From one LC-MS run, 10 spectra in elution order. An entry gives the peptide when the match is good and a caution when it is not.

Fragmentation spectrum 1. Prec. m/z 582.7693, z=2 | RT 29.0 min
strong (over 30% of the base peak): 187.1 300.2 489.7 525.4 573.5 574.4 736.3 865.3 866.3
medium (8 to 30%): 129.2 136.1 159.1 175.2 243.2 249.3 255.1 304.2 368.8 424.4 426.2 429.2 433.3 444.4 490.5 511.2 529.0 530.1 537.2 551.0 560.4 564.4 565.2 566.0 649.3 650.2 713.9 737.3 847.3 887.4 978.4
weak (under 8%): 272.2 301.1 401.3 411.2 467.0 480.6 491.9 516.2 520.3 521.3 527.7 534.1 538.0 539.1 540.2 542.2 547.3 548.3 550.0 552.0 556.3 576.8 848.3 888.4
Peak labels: [(159.1, "a2"), (175.2, "y1"), (187.1, "b2"), (272.2, "a3"), (300.2, "b3"), (304.2, "y2"), (368.8, "y5^2"), (401.3, "a4"), (411.2, "b4-H2O"), (429.2, "b4"), (433.3, "y6^2"), (489.7, "y7^2"), (516.2, "b5"), (525.4, "y8^2"), (573.5, "parent-H2O^2"), (649.3, "y4"), (650.2, "y4 isotope"), (736.3, "y5"), (737.3, "y5 isotope"), (865.3, "y6"), (866.3, "y6 isotope"), (978.4, "y7")]
Peptide: DALESC[+57.0215]K[+57.0215]ER
Match confidence: 75%

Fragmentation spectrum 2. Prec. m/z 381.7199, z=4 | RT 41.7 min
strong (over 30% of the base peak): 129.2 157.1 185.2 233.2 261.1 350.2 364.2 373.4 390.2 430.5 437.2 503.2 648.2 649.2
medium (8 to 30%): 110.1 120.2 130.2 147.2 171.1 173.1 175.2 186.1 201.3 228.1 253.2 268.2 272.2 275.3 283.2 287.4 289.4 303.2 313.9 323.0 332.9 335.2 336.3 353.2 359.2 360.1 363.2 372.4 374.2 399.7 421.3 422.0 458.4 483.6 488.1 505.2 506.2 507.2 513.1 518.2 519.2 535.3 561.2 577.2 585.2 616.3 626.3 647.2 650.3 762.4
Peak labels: [(120.2, "imm. F"), (129.2, "y1-H2O"), (147.2, "y1"), (275.3, "y2"), (283.2, "b2"), (363.2, "b3-NH3 or y9^3"), (390.2, "y3"), (430.5, "y7^2 or b8^2"), (437.2, "b4"), (518.2, "y4"), (762.4, "b7 or y6")]
Peptide: [+57.0215]-KPPGLDPPFKDKK
Match confidence: 40%
Also possible: K[+57.0215]PPGLDPPFKDKK (confidence 35%)
Same sequence; the site is what is uncertain.

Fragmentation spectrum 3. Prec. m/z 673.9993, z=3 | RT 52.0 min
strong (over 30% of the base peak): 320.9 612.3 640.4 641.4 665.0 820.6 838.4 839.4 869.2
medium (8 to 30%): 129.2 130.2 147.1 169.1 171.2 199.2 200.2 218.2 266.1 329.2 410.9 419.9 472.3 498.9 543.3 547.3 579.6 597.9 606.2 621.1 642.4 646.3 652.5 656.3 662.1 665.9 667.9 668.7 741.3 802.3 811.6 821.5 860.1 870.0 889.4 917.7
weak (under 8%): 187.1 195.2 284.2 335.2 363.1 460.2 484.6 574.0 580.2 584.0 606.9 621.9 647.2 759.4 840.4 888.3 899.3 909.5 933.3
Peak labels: [(187.1, "b2"), (266.1, "b3-H2O"), (284.2, "b3"), (320.9, "y6^2"), (363.1, "b4-H2O"), (419.9, "y8^2"), (460.2, "b5-H2O"), (472.3, "y4"), (543.3, "y5"), (612.3, "y17^3"), (640.4, "y6"), (641.4, "y6 isotope"), (741.3, "y7"), (820.6, "y15^2"), (838.4, "y8"), (839.4, "y8 isotope"), (869.2, "y16^2"), (909.5, "y9"), (917.7, "y17^2"), (933.3, "b9-H2O")]
Peptide: Q[+0.9840]GPPPSEKEC[+57.0215]APTPAPVTR
Match confidence: 98%
Theoretical neutral mass: 2018.9731 Da
Bond coverage: 9 of 18
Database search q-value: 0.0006

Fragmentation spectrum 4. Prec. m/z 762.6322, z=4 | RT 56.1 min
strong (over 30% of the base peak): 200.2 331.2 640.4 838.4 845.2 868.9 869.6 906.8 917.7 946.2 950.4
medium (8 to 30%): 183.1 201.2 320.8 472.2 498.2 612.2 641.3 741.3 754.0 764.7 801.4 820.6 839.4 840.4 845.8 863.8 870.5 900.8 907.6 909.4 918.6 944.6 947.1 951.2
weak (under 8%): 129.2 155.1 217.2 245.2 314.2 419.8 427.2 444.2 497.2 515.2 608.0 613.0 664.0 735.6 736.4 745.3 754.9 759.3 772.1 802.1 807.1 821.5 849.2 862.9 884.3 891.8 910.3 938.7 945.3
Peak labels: [(183.1, "b2-NH3"), (200.2, "b2"), (314.2, "b3-NH3"), (320.8, "y6^2"), (331.2, "b3"), (419.8, "y8^2"), (427.2, "b4-NH3"), (444.2, "b4"), (472.2, "y4"), (497.2, "b5-H2O"), (498.2, "b5-NH3"), (608.0, "b11^2"), (612.2, "y17^3 or b6-NH3"), (640.4, "y6"), (641.3, "y6 isotope"), (664.0, "y12^2"), (741.3, "y7"), (764.7, "y21^3"), (772.1, "y14^2"), (820.6, "y15^2"), (838.4, "y8"), (839.4, "y8 isotope"), (845.2, "y23^3"), (868.9, "y16^2 or y24^3"), (906.8, "y25^3"), (909.4, "y9"), (917.7, "y17^2"), (946.2, "y18^2"), (950.4, "y26^3")]
Peptide: AQMLANQSK[+57.0215]QGPPPSEKEC[+57.0215]APTPAPVTR
Match confidence: 70%

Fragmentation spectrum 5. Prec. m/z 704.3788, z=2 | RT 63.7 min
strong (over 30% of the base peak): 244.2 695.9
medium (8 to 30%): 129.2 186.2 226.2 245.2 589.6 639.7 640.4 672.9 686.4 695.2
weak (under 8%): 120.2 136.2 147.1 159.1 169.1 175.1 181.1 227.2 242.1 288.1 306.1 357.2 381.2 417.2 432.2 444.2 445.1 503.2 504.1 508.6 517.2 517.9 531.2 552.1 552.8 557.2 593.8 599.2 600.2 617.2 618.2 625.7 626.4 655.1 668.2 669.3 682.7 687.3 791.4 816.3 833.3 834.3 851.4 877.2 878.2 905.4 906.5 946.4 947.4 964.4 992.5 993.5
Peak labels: [(120.2, "imm. F"), (129.2, "y1-H2O"), (147.1, "y1"), (226.2, "y2-H2O"), (244.2, "y2"), (357.2, "y3"), (444.2, "y4"), (445.1, "y4 isotope"), (503.2, "b4"), (589.6, "y10^2"), (599.2, "b5-H2O"), (600.2, "b5-NH3"), (617.2, "b5"), (639.7, "y11^2"), (686.4, "y6-H2O"), (695.2, "parent-H2O^2"), (791.4, "y7"), (833.3, "b7-H2O"), (851.4, "b7"), (905.4, "y8"), (906.5, "y8 isotope"), (946.4, "b8-H2O"), (947.4, "b8-NH3"), (964.4, "b8"), (992.5, "y9"), (993.5, "y9 isotope")]
Peptide: ETK[+57.0215]SNSFISIPK
Match confidence: 50%
Also possible: [+57.0215]-ETKSNSFISIPK (confidence 15%)
Same sequence; the site is what is uncertain.

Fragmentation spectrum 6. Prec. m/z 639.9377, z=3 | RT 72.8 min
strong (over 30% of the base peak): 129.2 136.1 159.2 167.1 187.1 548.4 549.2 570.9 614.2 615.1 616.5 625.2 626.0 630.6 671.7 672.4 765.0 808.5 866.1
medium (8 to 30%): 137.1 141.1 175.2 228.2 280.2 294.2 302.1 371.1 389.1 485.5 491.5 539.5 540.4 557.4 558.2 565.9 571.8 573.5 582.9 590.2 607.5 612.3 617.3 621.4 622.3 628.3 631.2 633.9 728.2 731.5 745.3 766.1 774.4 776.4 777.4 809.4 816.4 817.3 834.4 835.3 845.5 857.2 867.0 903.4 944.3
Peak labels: [(129.2, "y1-H2O"), (136.1, "imm. Y"), (159.2, "imm. W"), (187.1, "b2"), (294.2, "y2"), (302.1, "b3"), (371.1, "b4-H2O"), (389.1, "b4"), (539.5, "y13^3"), (570.9, "y9^2"), (614.2, "y10^2"), (633.9, "parent-H2O^3"), (671.7, "y11^2"), (728.2, "y5"), (765.0, "y12^2"), (808.5, "y13^2"), (866.1, "y14^2"), (944.3, "y7")]
Peptide: GEDSWDSPVTDYRDM[+15.9949]K as its M+1 isotope
Match confidence: 99%
Theoretical neutral mass: 1915.7894 Da
Bond coverage: 9 of 15
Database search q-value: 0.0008

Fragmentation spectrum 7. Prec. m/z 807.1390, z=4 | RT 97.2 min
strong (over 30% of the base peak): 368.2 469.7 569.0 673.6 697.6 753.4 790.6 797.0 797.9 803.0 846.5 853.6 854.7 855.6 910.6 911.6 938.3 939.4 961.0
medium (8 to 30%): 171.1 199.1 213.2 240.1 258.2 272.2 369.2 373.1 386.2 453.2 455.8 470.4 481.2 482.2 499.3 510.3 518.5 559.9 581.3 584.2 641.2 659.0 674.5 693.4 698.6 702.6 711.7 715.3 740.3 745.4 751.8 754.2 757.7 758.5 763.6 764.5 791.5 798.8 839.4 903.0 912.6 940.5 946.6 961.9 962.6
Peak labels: [(213.2, "b2"), (272.2, "y2"), (373.1, "y3"), (469.7, "b9^2"), (510.3, "y4"), (518.5, "b10^2"), (569.0, "b11^2"), (581.3, "y9^2"), (584.2, "b5"), (641.2, "y5"), (673.6, "y11^2"), (697.6, "y18^3"), (711.7, "b14^2"), (740.3, "y6"), (753.4, "y12^2"), (763.6, "y20^3"), (803.0, "parent-H2O^4"), (839.4, "b8"), (853.6, "y14^2"), (903.0, "y15^2"), (938.3, "b9"), (939.4, "b9 isotope"), (946.6, "y16^2")]
Peptide: PDQSRPTGVPTPTSVLSC[+57.0215]PSYEEVMHTPR
Match confidence: 99%
Theoretical neutral mass: 3224.5230 Da
Bond coverage: 17 of 28
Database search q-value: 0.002

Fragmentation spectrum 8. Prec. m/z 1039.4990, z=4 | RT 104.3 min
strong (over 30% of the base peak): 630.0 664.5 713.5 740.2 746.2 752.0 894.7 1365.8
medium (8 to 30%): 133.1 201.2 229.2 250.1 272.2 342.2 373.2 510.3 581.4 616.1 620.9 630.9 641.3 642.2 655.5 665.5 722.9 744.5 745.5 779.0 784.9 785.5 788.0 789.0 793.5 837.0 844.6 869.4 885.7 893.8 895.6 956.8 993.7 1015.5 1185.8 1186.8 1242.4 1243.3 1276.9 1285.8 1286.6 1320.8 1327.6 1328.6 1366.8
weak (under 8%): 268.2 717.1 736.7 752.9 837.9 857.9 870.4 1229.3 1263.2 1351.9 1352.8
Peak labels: [(229.2, "b2"), (272.2, "y2"), (342.2, "b3"), (373.2, "y3"), (510.3, "y4 or b5"), (581.4, "y9^2"), (641.3, "y5"), (642.2, "y5 isotope"), (664.5, "y11-H3PO4^2 or y10^2"), (713.5, "y11^2"), (740.2, "y6"), (744.5, "y12-H3PO4^2"), (788.0, "y13-H3PO4^2"), (793.5, "y12^2"), (837.0, "y13^2"), (869.4, "y7"), (870.4, "y7 isotope"), (894.7, "b17^2"), (993.7, "b19^2"), (1185.8, "b23^2"), (1229.3, "b34-H3PO4^3"), (1242.4, "b24^2"), (1285.8, "b25^2"), (1327.6, "y11-H3PO4"), (1328.6, "y10"), (1365.8, "b26^2")]
Peptide: EVLPASPRPDQSRPTGVPTPTSVLSC[+57.0215]PS[+79.9663]YEEVMHTPR
Match confidence: 85%
Also possible: EVLPASPRPDQSRPTGVPTPTSVLSC[+57.0215]PSY[+79.9663]EEVMHTPR (confidence 10%)
Same sequence; the site is what is uncertain.
Theoretical neutral mass: 4153.9602 Da
Bond coverage: 15 of 36
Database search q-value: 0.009

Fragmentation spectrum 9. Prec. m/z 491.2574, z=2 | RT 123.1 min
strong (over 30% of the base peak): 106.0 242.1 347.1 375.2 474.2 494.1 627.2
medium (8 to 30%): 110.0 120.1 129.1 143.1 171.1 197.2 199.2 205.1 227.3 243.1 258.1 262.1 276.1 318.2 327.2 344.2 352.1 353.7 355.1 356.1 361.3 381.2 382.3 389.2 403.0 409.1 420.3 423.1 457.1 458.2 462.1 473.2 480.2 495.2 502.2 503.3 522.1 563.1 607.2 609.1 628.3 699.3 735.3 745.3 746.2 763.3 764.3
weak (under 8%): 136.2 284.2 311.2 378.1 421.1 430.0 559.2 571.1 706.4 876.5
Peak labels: [(106.0, "y1"), (120.1, "imm. F"), (129.1, "b2"), (242.1, "b3"), (258.1, "y3-H2O"), (276.1, "y3"), (327.2, "a4"), (355.1, "b4"), (423.1, "y4"), (462.1, "y5-H2O"), (480.2, "y5"), (502.2, "b5"), (559.2, "b6"), (627.2, "y6"), (628.3, "y6 isotope"), (706.4, "b7"), (745.3, "b8-H2O"), (746.2, "b8-H2O isotope"), (763.3, "b8"), (764.3, "b8 isotope"), (876.5, "b9")]
Peptide: AGLLFGM[+15.9949]GLS
Match confidence: 99%
Theoretical neutral mass: 980.5001 Da
Bond coverage: 8 of 9
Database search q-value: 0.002
Peptide ends: one end was not made by the enzyme

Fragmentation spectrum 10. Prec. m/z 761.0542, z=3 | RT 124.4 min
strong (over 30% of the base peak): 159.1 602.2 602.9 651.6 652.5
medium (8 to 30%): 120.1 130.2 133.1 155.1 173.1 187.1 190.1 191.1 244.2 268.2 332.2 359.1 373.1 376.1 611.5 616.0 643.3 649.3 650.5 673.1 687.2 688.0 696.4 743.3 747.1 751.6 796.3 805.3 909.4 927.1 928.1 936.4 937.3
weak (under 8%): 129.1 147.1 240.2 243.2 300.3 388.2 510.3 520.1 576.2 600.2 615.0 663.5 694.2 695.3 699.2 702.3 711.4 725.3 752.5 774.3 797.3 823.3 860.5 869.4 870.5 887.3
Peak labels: [(120.1, "imm. F"), (129.1, "y1-H2O"), (147.1, "y1"), (159.1, "a2"), (187.1, "b2"), (300.3, "b3"), (332.2, "y2"), (576.2, "y9^2"), (649.3, "y5"), (650.5, "y5 isotope"), (673.1, "b6"), (687.2, "b12^2"), (743.3, "b13^2"), (796.3, "y6"), (797.3, "y6 isotope"), (805.3, "y13^2"), (869.4, "y14^2"), (909.4, "y7"), (927.1, "y15^2")]
Peptide: ADIEDELDKTIELFSTEK[+57.0215]K
Match confidence: 90%
Theoretical neutral mass: 2280.1373 Da
Bond coverage: 11 of 18
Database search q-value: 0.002

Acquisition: Peptides were produced with trypsin as the protease. Fragmentation technique: HCD. The fragment scans are low resolution (about ±0.5 m/z).